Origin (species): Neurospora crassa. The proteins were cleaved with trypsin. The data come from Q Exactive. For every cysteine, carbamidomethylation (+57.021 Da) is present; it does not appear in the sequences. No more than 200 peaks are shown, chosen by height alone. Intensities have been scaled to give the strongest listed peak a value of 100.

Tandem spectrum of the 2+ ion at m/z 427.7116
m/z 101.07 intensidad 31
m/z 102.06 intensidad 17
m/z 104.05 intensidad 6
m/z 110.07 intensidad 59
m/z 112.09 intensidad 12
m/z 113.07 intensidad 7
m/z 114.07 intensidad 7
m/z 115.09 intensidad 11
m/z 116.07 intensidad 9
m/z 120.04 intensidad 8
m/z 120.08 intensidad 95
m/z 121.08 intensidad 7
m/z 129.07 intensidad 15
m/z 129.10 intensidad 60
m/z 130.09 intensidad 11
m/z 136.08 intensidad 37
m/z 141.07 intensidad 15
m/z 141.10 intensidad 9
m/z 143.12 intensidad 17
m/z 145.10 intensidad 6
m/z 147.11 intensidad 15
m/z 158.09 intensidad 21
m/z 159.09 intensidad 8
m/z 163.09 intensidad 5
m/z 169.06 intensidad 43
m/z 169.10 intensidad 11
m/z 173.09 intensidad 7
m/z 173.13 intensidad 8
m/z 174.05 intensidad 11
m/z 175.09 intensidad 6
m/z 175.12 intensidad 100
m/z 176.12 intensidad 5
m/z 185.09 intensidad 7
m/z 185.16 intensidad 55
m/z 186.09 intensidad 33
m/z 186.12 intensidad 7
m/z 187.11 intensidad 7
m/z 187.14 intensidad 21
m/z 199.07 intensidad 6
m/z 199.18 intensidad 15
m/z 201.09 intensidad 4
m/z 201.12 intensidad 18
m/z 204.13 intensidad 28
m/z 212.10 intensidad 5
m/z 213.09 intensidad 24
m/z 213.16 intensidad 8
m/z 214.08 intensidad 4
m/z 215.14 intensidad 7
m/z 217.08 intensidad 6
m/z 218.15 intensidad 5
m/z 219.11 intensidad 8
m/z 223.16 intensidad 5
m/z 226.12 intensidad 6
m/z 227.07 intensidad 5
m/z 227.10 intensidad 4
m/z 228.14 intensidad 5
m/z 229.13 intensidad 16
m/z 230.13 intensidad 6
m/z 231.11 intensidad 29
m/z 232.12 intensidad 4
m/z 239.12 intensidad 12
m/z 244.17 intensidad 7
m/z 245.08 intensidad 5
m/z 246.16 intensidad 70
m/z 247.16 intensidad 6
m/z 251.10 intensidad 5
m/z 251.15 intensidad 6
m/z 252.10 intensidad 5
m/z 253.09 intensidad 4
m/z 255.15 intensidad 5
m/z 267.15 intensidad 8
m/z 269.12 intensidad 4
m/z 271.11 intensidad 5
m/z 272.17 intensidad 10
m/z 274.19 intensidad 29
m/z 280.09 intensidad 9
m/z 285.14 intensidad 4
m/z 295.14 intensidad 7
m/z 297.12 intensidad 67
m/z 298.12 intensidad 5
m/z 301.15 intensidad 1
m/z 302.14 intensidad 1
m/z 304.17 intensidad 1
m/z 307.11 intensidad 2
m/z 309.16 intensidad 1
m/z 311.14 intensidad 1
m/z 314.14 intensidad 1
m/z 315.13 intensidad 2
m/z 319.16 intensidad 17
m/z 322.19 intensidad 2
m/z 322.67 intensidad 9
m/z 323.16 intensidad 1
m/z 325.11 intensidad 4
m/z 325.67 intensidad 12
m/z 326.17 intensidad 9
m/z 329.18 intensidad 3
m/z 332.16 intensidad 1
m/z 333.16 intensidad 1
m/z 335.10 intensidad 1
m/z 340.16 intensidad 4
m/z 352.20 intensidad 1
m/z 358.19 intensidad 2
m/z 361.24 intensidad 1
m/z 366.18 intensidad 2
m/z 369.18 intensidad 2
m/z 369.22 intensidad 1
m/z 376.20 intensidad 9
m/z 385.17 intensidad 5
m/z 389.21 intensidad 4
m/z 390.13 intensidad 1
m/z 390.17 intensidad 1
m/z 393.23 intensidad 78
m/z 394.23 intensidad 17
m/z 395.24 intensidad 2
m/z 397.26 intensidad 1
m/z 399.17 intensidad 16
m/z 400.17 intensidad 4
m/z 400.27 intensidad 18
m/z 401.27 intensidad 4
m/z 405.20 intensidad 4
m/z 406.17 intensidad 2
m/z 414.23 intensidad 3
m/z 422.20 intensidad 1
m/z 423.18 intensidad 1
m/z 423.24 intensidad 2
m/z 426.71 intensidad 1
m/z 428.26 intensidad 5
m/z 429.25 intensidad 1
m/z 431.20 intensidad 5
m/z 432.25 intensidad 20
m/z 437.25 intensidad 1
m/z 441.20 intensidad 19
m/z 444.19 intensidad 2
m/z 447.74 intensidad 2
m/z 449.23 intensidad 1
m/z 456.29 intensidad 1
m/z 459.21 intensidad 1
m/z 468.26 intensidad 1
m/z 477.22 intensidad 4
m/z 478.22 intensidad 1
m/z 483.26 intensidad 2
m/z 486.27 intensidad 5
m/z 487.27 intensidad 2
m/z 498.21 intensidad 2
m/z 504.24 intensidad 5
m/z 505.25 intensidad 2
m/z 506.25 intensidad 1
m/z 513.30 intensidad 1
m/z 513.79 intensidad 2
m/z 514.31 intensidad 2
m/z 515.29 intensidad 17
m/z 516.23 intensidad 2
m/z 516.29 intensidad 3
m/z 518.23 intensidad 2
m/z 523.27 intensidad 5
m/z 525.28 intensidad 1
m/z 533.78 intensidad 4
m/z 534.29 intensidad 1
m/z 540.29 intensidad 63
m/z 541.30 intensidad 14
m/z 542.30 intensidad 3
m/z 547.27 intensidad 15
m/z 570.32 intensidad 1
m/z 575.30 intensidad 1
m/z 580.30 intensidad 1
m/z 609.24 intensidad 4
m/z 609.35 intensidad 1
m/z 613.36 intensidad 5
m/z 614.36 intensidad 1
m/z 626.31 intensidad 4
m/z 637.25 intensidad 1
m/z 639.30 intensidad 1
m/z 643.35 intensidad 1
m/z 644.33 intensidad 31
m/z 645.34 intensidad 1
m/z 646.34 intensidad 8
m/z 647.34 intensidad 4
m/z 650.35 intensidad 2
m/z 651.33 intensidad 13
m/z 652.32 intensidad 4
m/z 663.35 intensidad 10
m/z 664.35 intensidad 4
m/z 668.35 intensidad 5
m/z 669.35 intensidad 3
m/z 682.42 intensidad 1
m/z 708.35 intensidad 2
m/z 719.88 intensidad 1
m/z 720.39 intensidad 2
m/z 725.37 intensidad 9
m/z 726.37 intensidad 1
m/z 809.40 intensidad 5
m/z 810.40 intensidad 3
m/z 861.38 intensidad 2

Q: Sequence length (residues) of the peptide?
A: A total of 7 residues.

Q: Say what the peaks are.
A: 101.07 -> Q immonium, 102.06 -> a1, 112.09 -> R-NH3 immonium, 120.08 -> F immonium, 121.08 -> F immonium isotope, 158.09 -> y1-NH3, 169.06 -> b2-H2O, 175.12 -> y1, 176.12 -> y1 isotope, 229.13 -> y2-NH3, 246.16 -> y2, 247.16 -> y2 isotope, 297.12 -> b3-H2O, 315.13 -> b3, 333.16 -> internal GQF, 376.20 -> y3-NH3, 393.23 -> y3, 394.23 -> y3 isotope, 444.19 -> b4-H2O, 523.27 -> y4-NH3, 540.29 -> y4, 541.30 -> y4 isotope, 542.30 -> y4 2nd isotope, 651.33 -> y5-NH3, 668.35 -> y5, 669.35 -> y5 isotope, 708.35 -> y6-NH3, 725.37 -> y6, 726.37 -> y6 isotope

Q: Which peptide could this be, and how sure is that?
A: EGQFFAR (0.99)

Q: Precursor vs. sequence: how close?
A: From the calculated m/z, 427.7114, an error of +0.5 ppm follows.

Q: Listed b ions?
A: b3.

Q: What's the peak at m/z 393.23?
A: m/z: 393.23 | Ion: y3 | Description: the last 3 residues (FAR), charge 1+